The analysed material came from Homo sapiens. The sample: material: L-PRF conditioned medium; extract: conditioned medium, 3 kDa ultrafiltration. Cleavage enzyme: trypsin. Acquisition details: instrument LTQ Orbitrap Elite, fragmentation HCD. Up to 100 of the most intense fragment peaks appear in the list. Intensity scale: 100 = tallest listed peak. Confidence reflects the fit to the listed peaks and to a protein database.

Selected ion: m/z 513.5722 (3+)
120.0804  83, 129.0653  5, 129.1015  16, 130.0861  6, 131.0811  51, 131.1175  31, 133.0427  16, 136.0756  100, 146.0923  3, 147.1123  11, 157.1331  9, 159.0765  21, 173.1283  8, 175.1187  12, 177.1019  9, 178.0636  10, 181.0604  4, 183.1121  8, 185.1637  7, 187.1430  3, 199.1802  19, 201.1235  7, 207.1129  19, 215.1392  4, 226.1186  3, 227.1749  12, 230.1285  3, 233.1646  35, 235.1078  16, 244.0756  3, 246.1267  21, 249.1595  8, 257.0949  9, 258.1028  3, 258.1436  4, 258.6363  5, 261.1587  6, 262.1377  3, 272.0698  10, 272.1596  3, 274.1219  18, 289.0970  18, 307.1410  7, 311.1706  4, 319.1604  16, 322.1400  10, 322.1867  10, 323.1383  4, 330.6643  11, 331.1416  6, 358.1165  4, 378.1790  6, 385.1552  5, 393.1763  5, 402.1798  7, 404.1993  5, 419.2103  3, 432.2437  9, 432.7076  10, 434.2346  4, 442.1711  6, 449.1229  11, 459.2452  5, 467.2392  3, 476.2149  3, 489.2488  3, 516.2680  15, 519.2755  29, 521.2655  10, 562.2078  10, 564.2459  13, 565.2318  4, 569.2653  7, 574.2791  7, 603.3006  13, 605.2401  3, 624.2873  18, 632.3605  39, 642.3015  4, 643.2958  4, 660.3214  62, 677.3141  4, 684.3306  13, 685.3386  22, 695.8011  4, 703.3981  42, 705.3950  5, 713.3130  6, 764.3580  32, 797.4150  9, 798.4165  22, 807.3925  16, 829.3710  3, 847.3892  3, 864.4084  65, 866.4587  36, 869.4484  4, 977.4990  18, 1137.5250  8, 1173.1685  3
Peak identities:
Imm-F	120.0804
Imm-C(cam)	133.0427
y1	175.1187
y3++	230.1285
a2	246.1267
y4++	258.6363
b2	274.1219
y2	322.1867
y6++	330.6643
int C[+57.0215]LG	331.1416
b3-NH3	385.1552
b3	402.1798
y7++	404.1993
y8++	432.7076
y3	459.2452
y9++	489.2488
y4	516.2680
b4	562.2078
y10++	569.2653
y5	603.3006
y11-H2O++	624.2873
y6-H2O	642.3015
y6-NH3	643.2958
y6	660.3214
y12++	713.3130
y7	807.3925
y8-NH3	847.3892
y8	864.4084
y9	977.4990
y10	1137.5250
Peptide: LC[+57.0215]QC[+57.0215]LGFGSGHFR, confident, 99%
Modifications: carbamidomethylation on C2 and carbamidomethylation on C4
Formula: C66H99N21O18S2
Calculated mass: 1537.6918 Da
Intensity explained: 35%
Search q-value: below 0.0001
Cleavage: one end was not made by the enzyme
Stretches of unproven order: none